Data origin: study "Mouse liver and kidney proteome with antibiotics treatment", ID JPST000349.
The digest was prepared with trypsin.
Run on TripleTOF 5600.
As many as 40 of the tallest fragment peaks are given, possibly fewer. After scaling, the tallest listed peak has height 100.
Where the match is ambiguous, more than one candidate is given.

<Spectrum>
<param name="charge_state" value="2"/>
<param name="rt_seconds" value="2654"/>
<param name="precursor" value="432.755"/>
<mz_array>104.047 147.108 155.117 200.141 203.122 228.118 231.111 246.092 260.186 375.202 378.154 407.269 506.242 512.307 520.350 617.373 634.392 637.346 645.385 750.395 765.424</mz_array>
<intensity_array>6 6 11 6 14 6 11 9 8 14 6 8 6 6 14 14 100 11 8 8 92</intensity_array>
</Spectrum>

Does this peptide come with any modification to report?
No, none to report.

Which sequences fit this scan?
1. VMNIFLK (confidence 0.99)

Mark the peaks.
203.12 a2 | 246.09 internal MN | 375.20 internal NIF | 407.27 y3 | 506.24 internal MNIF | 520.35 y4 | 617.37 y5-NH3 | 634.39 y5 | 765.42 y6

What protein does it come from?
Complement C3 (C3, P01027), residues 790 to 796.